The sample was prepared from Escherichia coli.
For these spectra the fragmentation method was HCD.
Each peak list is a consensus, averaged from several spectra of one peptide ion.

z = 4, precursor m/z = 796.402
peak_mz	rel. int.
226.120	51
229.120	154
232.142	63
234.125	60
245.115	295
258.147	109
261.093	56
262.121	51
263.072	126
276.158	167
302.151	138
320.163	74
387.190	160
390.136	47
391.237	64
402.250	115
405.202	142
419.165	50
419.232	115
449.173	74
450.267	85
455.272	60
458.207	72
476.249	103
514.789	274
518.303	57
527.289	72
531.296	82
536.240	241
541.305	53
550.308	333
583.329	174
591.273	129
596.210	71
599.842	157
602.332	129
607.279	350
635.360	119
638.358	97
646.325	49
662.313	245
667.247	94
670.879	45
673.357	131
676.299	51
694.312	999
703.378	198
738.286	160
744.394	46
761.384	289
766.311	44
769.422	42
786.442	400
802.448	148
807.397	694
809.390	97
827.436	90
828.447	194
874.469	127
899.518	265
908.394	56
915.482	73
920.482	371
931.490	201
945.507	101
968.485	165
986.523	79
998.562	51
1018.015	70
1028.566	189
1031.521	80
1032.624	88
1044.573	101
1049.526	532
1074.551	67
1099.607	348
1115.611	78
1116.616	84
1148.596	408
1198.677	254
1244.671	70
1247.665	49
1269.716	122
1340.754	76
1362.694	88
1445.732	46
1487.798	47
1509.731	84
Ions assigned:
ion	m/z
y2	276.158
y3	405.202
y4	536.240
y5	607.279
y6	694.312
y7	807.397
y8	920.482
y9	1049.526
y10	1148.596
y11	1247.665
y12	1362.694
y13	1509.731
b6	673.357
b7	786.442
b8	899.518
b8(2+)	450.267
b9	1028.566
b9(2+)	514.789
b10	1099.607
b10(2+)	550.308
b11	1198.677
b11(2+)	599.842
b12	1269.716
b12(2+)	635.360
b13	1340.754
b13(2+)	670.879
b14	1487.798
b14(2+)	744.394
b18(2+)	968.485
b19(2+)	1018.015
y2-H2O	258.147
y3-H2O	387.190
y6-H2O	676.299
y9-H2O	1031.521
b5-H2O	527.289
b7-NH3	769.422
b10-H2O(2+)	541.305
b16-H2O(2+)	828.447
b27-NH3(2+)	1445.732
internal VE	229.120
internal ME	261.093
internal M[Oxidation]D	263.072
internal MEE	390.136
internal SAME	419.165
internal SVM[Oxidation]D	449.173
Proposed sequence: SITKDQIIEAVAAM[Oxidation]SVM[Oxidation]DVVELISAMEEK
Chance of being right: 0.99
PTMs: oxidation on M14 and oxidation on M17; Intensity explained: 65%; Protein match: Large ribosomal subunit protein bL12 (rplL, P0A7K2); Species: Escherichia coli; Residues the ladder does not order: S1-Q6, S15-V16, E28-K29